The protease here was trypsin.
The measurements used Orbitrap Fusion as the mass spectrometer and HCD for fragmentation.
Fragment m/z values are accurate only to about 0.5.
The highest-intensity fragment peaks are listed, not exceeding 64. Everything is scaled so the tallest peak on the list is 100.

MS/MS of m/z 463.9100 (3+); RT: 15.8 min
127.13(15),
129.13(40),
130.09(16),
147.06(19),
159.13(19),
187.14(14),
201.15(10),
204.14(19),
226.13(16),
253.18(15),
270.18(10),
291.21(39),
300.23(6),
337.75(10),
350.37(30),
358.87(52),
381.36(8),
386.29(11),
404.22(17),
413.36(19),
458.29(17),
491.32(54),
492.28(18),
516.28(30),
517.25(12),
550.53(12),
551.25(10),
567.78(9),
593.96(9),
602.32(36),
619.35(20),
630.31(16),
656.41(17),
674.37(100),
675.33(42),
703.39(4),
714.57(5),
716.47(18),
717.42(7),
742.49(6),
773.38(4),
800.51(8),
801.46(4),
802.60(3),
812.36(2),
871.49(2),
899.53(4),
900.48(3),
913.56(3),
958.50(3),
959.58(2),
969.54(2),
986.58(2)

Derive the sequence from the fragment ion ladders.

The neutral mass of the precursor (m/z 463.9100, 3+) is 1388.708 Da.

y series | from C-terminus | start H2O + H+ (19.018):
y1 147.06: +128.04 = K/Q
y2 204.14: +57.08 = G
y3 291.21: +87.07 = S
y4 404.22: +113.01 = L/I
y5 491.32: +87.10 = S
y6 619.35: +128.03 = K/Q
y7 716.47: +97.12 = P
y8 773.38: +56.91 = G
The gap from the last y ion to the whole peptide (MH+) is 616.34, which corresponds to an unresolved gap

We read the b series from the N-terminus, starting from a proton (1.007):
b2 270.18: +269.17 = a gap that could be L/I + R
b4 516.28: +246.10 = a gap that could be D + M, or F + V, or M(+15.99) + V
b6 674.37: +158.09 = a gap that could be A + S, or G + T
b8 899.53: +225.16 = a gap that could be K/Q + P
b9 986.58: +87.05 = S

Joining the ladders at b 516.28 and y 773.38: 101.06 = T

These singly charged ions give only part of the sequence: <gap 269.17><gap 246.10>TGP(K/Q)SLSG(K/Q). Mass does not tell L from I, so L stands for either.

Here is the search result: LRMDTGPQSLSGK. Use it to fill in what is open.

269.17 Da is LR, whose residues add up to 269.185.
246.10 Da is MD, whose residues add up to 246.067.
The whole peptide comes to 1388.708 Da, against 1388.708 measured.

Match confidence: 0.99
What each peak is: y1 147.06, y2 204.14, y3 291.21, y4 404.22, y5 491.32, y6 619.35, y7 716.47, y7(2+) 358.87, y8 773.38, b2 270.18, b3(2+) 201.15, b4 516.28, b6 674.37, b6(2+) 337.75, b8 899.53, b9 986.58, b10(2+) 550.53, b11(2+) 593.96, y1-H2O 129.13, y2-NH3 187.14, y6-NH3 602.32, b2-NH3 253.18, b7(2+) or y4-H2O 386.29, y12-NH3(2+) or y12-H2O(2+) 630.31, precursor-H2O(3+) 458.29, y5 isotope 492.28, b4 isotope 517.25, b6 isotope 675.33, y7 isotope 717.42, b8 isotope 900.48